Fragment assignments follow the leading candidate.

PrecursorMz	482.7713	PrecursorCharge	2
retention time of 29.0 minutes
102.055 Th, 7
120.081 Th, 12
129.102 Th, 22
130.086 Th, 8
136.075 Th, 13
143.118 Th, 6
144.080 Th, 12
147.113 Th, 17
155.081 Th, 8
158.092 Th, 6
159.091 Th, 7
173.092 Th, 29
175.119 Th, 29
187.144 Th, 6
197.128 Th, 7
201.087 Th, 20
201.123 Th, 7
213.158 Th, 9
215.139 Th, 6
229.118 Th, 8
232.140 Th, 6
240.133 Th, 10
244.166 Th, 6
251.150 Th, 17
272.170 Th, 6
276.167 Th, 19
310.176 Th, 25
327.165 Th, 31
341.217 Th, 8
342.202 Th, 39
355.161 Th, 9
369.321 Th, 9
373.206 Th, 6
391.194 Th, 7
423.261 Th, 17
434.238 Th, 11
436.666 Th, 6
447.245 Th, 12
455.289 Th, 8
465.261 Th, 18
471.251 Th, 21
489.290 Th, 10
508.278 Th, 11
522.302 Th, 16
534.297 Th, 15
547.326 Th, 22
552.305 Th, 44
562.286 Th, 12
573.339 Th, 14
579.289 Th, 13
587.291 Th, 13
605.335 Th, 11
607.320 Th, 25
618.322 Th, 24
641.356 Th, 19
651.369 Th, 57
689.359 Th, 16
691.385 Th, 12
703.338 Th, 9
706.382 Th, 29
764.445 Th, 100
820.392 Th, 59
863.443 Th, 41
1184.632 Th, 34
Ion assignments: y1 = 147.113 | y2 = 310.176 | y3 = 423.261 | y4 = 552.305 | y5 = 651.369 | y6 = 764.445 | y7^2 = 447.245 | b2 = 201.087 | y1-H2O = 129.102 | y1-NH3 = 130.086 | y4-H2O = 534.297 | a2 = 173.092 | internal-ELV = 342.202 | internal-LVEL = 455.289 | imm E = 102.055 | imm Y = 136.075
Best match: AELVELYK (confident, 99%)
Mods: none
Elemental formula: C45H73N9O14
Mass error: +0.4 ppm
Explained intensity: 38%
Bond coverage: 7 of 7
Protein match: Uncharacterized protein (CHLRE_12g495750v5, A0A2K3D222)
Position in protein: 25-32

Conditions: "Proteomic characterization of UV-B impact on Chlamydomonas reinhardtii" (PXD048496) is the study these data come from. The sample under study is from Chlamydomonas reinhardtii. The sample was digested using trypsin. The instrument was Q Exactive HF.